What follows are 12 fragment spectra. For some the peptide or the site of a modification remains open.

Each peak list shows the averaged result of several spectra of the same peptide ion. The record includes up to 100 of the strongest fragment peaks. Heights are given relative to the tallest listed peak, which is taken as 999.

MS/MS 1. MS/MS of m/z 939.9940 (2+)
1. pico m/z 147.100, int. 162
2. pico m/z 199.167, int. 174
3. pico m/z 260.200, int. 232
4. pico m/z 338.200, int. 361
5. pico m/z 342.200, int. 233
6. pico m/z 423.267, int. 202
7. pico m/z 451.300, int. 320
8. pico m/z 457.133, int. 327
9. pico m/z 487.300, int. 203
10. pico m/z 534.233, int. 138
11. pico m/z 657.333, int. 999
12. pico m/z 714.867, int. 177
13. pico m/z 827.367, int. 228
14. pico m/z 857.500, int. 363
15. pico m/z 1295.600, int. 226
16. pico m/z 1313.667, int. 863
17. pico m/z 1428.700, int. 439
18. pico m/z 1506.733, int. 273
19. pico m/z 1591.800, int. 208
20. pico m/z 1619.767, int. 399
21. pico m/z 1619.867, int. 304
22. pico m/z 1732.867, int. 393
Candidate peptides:
#1 Q(-17.03)LLIDPEDDVRDNILK, very likely
Mods: cyclisation to pyroglutamate on Q1
Share of listed intensity explained: 73%
Bond coverage: 7 of 15
Source protein: Cadherin-2 (Cdh2, Q9Z1Y3)
Species: Rattus norvegicus
What each peak is: y2 (260.200), b3 (338.200), internal-LID (342.200), b4 (451.300), y11²⁺ (657.333), y12²⁺ (714.867), y7 (857.500), y11 (1313.667), y12 (1428.700), b13 (1506.733), a14 (1591.800), b14 (1619.767), b15 (1732.867)

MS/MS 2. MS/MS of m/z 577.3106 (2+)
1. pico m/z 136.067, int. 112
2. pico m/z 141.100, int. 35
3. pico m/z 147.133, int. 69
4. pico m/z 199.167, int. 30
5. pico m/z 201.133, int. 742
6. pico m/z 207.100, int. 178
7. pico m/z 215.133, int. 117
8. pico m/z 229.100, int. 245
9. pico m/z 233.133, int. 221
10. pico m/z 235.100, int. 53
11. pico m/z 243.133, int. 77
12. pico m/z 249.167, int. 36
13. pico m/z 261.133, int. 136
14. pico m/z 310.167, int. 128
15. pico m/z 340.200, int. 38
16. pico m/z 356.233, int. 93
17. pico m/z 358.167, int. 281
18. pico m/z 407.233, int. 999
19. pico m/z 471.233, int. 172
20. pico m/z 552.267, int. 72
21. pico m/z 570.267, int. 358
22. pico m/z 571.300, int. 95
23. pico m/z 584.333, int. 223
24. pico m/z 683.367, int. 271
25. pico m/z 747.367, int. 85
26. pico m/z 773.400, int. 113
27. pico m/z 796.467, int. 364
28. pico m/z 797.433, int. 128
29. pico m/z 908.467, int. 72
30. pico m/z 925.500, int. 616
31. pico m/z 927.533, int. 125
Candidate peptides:
#1 DIELLYPYK, near certain
Mods: none
Share of listed intensity explained: 52%
Bond coverage: 6 of 8
Source protein: Epoxide hydrolase 1 (Ephx1, P07687)
Species: Rattus norvegicus
What each peak is: internal-IE (243.133), y2 (310.167), b3 (358.167), y3 (407.233), b4 (471.233), b5 (584.333), y5 (683.367), b6 (747.367), y6 (796.467), y7-NH3 (908.467), y7 (925.500)

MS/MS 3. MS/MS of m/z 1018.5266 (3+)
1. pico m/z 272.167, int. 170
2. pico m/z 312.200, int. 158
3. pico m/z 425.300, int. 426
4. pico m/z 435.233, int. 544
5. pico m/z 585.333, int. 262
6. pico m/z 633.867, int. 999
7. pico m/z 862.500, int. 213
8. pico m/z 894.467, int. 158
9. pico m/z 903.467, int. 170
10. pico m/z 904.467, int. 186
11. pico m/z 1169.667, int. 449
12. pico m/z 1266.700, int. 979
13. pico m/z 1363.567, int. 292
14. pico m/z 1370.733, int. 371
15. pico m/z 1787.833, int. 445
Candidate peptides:
#1 TLPIPLQETYDVC(+57.02)EQPPPLNVLTPYR, toss-up
What each peak is: b3 (312.200), y3 (435.233), y10²⁺ (585.333), y11²⁺ (633.867), y7 (862.500), y10 (1169.667), y11 (1266.700), b12 (1370.733), b15 (1787.833)

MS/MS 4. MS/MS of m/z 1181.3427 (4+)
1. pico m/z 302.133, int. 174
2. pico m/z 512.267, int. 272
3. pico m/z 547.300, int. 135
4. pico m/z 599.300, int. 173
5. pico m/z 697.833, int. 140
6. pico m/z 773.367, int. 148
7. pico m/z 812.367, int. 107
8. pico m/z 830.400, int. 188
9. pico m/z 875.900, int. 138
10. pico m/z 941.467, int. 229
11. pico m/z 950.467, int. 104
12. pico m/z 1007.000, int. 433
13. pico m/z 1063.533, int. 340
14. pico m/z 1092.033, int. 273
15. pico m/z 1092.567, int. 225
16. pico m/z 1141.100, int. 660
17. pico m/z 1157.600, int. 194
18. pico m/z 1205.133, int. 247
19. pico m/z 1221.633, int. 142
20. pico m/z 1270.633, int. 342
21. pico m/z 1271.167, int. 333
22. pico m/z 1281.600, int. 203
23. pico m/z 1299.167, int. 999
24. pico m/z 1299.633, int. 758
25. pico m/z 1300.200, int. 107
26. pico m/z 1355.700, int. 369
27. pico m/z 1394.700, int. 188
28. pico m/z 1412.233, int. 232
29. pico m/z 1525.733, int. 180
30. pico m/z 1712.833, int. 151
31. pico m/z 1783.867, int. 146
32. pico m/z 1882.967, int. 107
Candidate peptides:
#1 EATPLSSSGPPAADLMSSSLLIGMQPSTLVASAEQEVSGHAAVTTPTK, very likely
Mods: none
Share of listed intensity explained: 62%
Bond coverage: 19 of 47
Source protein: Synaptopodin (Synpo, Q9Z327)
Species: Rattus norvegicus
What each peak is: b3 (302.133), b5 (512.267), y5 (547.300), b6 (599.300), b8 (773.367), b9-H2O (812.367), b9 (830.400), y22²⁺ (1092.567), y23²⁺ (1141.100), y24²⁺ (1205.133), y25²⁺ (1270.633), b14 (1281.600), y26²⁺ (1299.167), y27²⁺ (1355.700), b15 (1394.700), y28²⁺ (1412.233), b16 (1525.733), y17 (1712.833), y18 (1783.867), y19 (1882.967)

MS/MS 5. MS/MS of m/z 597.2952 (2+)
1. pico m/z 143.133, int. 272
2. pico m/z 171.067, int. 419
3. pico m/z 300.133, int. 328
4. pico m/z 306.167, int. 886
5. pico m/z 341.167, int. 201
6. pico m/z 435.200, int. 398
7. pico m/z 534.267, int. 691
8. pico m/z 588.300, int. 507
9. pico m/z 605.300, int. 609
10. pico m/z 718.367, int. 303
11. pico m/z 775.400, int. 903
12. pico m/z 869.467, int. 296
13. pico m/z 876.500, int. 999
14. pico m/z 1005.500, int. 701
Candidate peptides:
#1 STETGLAVEMR, near certain
Mods: none
Share of listed intensity explained: 67%
Bond coverage: 7 of 10
What each peak is: y2 (306.167), y3 (435.200), y4 (534.267), parent-H2O²⁺ (588.300), y5 (605.300), y6 (718.367), y7 (775.400), y9 (1005.500)

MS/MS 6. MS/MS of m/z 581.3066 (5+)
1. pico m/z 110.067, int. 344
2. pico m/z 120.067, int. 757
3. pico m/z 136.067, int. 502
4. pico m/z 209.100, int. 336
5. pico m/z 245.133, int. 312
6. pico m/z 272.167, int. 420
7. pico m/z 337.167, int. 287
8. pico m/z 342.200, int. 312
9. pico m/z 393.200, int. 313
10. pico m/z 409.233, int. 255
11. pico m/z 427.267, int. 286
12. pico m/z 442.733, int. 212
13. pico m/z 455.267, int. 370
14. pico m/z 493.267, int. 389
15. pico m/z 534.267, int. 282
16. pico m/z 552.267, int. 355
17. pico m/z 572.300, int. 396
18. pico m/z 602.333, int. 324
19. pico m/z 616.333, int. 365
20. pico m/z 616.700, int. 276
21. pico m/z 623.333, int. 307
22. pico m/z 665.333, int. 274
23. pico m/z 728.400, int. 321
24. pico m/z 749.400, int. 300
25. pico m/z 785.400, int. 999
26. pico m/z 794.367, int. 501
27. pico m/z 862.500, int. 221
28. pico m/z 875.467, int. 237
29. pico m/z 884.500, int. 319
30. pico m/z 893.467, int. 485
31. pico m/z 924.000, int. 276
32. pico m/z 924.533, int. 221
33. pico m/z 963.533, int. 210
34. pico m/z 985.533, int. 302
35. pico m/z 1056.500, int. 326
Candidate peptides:
#1 AHQNTLEVYPPFLFFLTVGGVYHPR, near certain
Mods: none
Share of listed intensity explained: 72%
Bond coverage: 16 of 24
What each peak is: b2 (209.100), y2 (272.167), b3 (337.167), internal-LEV (342.200), y7²⁺ (393.200), y3 (409.233), y8²⁺ (442.733), internal-PPFL (455.267), y9²⁺ (493.267), b5 (552.267), y4 (572.300), internal-PPFLF (602.333), y16³⁺ (616.333), y11²⁺ (623.333), b6 (665.333), y6 (728.400), internal-PPFLFF (749.400), y7 (785.400), b7 (794.367), y15²⁺ (875.467), y8 (884.500), b8 (893.467), y16²⁺ (924.000), y9 (985.533), b9 (1056.500)

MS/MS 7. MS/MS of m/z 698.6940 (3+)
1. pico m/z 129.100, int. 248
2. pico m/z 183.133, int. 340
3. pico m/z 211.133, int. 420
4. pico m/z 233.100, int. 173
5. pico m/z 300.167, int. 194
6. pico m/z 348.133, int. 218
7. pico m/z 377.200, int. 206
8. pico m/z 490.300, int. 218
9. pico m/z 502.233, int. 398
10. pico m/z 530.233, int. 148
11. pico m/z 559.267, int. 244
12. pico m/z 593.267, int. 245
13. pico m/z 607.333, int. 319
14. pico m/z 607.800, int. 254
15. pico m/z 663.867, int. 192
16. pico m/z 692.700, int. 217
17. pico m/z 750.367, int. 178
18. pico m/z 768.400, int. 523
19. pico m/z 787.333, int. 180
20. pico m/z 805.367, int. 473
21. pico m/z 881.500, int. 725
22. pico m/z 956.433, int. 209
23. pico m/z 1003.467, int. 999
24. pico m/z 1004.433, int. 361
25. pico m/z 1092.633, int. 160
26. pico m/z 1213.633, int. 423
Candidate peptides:
#1 MESPIPILPLPTPDSETEK, very likely
Mods: none
Share of listed intensity explained: 62%
Bond coverage: 7 of 18
Source protein: Septin-5 (Septin5, Q9JJM9)
Species: Rattus norvegicus
What each peak is: a2 (233.100), b3 (348.133), y3 (377.200), y9²⁺ (502.233), y5 (593.267), y12²⁺ (663.867), parent-H2O³⁺ (692.700), b7-H2O (750.367), b7 (768.400), y7-H2O (787.333), y7 (805.367), b8 (881.500), y9 (1003.467), y11 (1213.633)

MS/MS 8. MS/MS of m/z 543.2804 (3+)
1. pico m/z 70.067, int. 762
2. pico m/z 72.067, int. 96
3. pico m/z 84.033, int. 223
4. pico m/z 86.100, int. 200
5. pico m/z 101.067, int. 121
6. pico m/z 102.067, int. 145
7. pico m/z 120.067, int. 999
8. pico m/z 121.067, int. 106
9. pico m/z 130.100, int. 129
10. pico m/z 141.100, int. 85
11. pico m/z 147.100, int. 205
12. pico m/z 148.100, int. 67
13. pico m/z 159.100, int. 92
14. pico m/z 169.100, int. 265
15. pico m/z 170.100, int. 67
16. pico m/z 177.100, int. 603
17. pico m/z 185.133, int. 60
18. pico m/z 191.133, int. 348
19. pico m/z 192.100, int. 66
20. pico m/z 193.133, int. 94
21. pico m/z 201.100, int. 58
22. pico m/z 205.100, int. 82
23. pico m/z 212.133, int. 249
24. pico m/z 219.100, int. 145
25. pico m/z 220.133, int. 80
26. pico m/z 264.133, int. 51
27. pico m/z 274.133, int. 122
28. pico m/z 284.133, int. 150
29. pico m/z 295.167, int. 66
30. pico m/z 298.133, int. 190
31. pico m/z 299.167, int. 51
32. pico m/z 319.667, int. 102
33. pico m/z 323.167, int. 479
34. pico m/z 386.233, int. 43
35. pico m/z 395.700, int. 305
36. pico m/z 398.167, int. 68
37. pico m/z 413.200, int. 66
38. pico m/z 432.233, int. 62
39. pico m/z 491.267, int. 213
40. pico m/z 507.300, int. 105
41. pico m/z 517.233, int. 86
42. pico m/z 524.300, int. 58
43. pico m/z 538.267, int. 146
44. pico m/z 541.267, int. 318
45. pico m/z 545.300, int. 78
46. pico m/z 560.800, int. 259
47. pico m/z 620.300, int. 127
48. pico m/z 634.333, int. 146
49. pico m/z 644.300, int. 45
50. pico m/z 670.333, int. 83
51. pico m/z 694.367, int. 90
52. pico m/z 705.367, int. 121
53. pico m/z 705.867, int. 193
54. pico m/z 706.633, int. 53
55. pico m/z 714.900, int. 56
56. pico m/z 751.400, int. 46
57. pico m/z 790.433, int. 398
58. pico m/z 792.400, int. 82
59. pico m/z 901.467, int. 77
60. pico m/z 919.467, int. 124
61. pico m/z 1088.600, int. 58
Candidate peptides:
#1 FAPPQPAEPWNFVK, very likely
Mods: none
Share of listed intensity explained: 30%
Bond coverage: 5 of 13
Source protein: Carboxylesterase 1D (Ces1d, P16303)
Species: Rattus norvegicus
What each peak is: imm P (70.067), b2-H2O (201.100), internal-PPQ (323.167), internal-PPQPA (491.267), y4 (507.300), b5 (541.267), b6-H2O (620.300), y12²⁺ (705.367), y12²⁺+i (705.867), y6 (790.433), y7-H2O (901.467), y7 (919.467)

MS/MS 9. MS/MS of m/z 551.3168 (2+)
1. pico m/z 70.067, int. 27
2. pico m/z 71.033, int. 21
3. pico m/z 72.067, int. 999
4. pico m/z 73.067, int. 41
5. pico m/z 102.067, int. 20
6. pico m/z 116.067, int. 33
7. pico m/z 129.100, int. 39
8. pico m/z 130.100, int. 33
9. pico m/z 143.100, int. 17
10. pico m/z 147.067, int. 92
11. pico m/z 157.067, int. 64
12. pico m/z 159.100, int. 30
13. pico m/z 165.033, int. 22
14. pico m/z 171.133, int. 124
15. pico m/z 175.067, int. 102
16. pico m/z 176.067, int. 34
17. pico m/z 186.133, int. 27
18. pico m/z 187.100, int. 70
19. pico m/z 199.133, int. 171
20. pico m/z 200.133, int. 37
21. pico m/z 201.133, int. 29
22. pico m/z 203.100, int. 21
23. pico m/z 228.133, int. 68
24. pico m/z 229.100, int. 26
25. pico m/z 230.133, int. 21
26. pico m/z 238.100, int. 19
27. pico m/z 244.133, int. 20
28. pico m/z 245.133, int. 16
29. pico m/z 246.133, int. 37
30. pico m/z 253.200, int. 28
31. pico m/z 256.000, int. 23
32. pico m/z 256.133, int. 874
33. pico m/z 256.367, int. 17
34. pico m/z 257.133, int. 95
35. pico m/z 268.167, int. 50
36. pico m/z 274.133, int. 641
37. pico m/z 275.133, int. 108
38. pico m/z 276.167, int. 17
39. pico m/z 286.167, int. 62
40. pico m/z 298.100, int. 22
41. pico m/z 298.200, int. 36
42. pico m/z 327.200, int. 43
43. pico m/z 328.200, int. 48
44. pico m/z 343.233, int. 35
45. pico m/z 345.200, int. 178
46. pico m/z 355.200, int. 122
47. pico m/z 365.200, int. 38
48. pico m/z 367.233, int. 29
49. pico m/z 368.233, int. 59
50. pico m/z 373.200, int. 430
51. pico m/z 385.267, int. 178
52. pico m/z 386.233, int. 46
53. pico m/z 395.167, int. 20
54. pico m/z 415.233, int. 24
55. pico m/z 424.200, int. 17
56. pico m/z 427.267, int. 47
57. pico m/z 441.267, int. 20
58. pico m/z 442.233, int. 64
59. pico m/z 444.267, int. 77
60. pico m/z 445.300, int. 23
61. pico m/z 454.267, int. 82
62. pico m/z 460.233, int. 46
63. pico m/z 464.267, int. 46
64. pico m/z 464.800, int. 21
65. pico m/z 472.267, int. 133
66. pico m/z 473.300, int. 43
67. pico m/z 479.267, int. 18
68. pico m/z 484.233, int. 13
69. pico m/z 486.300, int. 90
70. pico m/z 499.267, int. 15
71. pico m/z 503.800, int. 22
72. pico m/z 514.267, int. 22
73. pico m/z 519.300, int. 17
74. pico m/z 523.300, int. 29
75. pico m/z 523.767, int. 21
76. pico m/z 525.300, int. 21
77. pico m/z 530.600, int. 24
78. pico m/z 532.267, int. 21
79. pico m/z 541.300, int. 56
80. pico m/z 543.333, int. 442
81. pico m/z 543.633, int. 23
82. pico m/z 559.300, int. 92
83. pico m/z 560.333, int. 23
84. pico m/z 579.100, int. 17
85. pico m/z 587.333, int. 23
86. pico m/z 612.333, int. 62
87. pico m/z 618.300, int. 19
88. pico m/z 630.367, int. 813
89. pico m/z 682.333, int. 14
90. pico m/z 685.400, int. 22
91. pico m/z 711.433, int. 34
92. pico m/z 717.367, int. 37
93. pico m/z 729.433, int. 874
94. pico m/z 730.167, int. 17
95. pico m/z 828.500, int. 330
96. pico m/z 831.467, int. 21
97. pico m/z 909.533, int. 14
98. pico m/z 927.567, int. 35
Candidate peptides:
#1 SSVVVSGTPIR, near certain
Mods: none
Share of listed intensity explained: 64%
Bond coverage: 7 of 10
Source protein: Fumarylacetoacetase (Fah, P25093)
Species: Rattus norvegicus
What each peak is: imm P (70.067), b2-H2O (157.067), b2 (175.067), b2+i (176.067), a3 (246.133), b3-H2O (256.133), b3-H2O+i (257.133), b3 (274.133), b3+i (275.133), b4-H2O (355.200), y7²⁺ (365.200), y3-NH3 (368.233), b4 (373.200), y3 (385.267), b5-H2O (454.267), y9²⁺ (464.267), b5 (472.267), y4 (486.300), y10-NH3²⁺ (499.267), y5-H2O (525.300), b6-H2O (541.300), y5 (543.333), b6 (559.300), y6-H2O (612.333), y6 (630.367), y7-H2O (711.433), b8 (717.367), y7 (729.433), y8 (828.500), b10-H2O (909.533), y9 (927.567)

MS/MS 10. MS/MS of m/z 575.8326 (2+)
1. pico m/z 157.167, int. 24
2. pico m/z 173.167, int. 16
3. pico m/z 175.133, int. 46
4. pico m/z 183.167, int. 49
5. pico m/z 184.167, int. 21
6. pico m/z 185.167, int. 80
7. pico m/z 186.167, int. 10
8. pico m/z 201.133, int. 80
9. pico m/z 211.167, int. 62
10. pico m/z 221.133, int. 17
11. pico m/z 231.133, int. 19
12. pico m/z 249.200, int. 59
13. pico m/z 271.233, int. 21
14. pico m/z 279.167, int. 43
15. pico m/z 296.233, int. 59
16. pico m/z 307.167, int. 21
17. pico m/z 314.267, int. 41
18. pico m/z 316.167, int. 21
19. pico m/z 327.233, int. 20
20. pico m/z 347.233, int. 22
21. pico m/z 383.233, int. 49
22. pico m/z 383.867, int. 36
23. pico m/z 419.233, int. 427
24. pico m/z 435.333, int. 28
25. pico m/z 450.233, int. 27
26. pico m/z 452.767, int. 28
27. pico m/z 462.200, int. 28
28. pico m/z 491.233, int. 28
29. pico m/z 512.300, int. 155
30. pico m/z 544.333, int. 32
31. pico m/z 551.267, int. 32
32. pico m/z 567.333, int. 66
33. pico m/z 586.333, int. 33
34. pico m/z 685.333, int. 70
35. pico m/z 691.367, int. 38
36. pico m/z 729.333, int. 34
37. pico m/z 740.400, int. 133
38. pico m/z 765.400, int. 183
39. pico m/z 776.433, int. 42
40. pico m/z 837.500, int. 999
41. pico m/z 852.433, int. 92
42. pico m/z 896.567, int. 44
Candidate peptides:
#1 ISIPLDSHLR, very likely
Mods: none
Share of listed intensity explained: 23%
Bond coverage: 3 of 9
What each peak is: y7²⁺ (419.233), y4 (512.300), parent-NH3²⁺ (567.333), y6 (740.400)

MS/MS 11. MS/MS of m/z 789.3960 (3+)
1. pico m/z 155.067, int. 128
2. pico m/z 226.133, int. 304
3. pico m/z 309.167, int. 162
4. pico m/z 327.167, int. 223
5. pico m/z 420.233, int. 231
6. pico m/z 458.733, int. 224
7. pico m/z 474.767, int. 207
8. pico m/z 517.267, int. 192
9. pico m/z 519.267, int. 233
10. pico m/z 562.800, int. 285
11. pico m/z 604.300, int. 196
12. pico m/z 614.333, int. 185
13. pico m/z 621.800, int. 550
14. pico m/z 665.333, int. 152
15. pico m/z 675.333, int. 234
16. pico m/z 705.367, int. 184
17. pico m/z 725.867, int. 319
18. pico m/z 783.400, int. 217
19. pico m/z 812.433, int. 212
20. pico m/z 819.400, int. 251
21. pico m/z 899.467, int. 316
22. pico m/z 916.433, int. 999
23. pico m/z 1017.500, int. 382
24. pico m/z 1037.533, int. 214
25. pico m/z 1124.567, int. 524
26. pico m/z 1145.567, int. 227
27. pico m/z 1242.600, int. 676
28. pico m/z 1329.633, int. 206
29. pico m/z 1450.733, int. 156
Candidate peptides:
#1 PQPPPPPPSAASPGATPGSAAASAER, very likely
Mods: none
Share of listed intensity explained: 72%
Bond coverage: 11 of 25
Source protein: Synapsin-1 (Syn1, P09951)
Species: Rattus norvegicus
What each peak is: internal-PSAA (327.167), b4 (420.233), y10²⁺ (458.733), b5 (517.267), y6 (604.300), b6 (614.333), y14²⁺ (621.800), y15²⁺ (665.333), y7 (675.333), parent-H2O³⁺ (783.400), y9 (819.400), y10 (916.433), y11 (1017.500), b11 (1037.533), b12 (1124.567), y13 (1145.567), y14 (1242.600), y15 (1329.633), b16 (1450.733)

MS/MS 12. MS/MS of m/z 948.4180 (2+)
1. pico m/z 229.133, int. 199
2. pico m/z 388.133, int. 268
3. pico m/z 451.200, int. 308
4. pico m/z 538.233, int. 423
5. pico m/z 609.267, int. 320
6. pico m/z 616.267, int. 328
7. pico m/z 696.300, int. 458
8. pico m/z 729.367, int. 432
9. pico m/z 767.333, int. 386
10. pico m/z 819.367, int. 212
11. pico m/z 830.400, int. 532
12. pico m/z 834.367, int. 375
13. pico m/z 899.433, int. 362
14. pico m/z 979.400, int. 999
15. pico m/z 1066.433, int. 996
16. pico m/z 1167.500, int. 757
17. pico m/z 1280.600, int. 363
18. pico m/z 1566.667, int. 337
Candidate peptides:
#1 DLTGGGDLTSPDASASSC(+57.02)GK, near certain
Mods: carbamidomethylation on C18
Share of listed intensity explained: 92%
Bond coverage: 11 of 19
Source protein: Neurabin-1 (Ppp1r9a, O35867)
Species: Rattus norvegicus
What each peak is: y4 (451.200), y5 (538.233), y6 (609.267), b7 (616.267), y7 (696.300), b8 (729.367), y8 (767.333), b9 (830.400), y18²⁺ (834.367), b10-H2O (899.433), y10 (979.400), y11 (1066.433), y12 (1167.500), y13 (1280.600), y17 (1566.667)

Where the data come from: The material is from Rattus norvegicus. Note that fragmentation was by CID.